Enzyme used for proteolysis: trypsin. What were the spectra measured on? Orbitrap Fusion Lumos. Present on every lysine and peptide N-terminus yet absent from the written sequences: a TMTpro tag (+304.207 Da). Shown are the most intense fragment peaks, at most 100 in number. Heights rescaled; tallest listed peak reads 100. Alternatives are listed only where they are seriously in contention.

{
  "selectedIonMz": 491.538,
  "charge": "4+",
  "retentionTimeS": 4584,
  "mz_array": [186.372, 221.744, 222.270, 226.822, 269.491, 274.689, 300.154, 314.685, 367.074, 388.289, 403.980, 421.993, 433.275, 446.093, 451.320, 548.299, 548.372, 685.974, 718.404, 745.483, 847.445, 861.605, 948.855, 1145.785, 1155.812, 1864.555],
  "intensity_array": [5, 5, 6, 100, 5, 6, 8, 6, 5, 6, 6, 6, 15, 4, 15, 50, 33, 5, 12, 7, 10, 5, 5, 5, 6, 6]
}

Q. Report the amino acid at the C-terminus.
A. That is lysine (K).

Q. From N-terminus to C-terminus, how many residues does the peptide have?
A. Number of residues: 12.

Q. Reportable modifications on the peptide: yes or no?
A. No reportable modification.

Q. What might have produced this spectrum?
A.
* QDIGEILIDNPK: 99%

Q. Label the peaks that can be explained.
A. {"y1+": 451.320, "y2+": 548.372, "y2++": 274.689, "b1+": 433.275, "b2+": 548.299, "b4+": 718.404, "b5+": 847.445, "IGE internal": 300.154}

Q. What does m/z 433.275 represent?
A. The signal at m/z 433.275 is annotated b1+: the first residue (Q), charge 1+.

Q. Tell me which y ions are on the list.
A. y1 and y2.

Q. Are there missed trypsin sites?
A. None were missed.

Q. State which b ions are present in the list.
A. b1, b2, b4 and b5.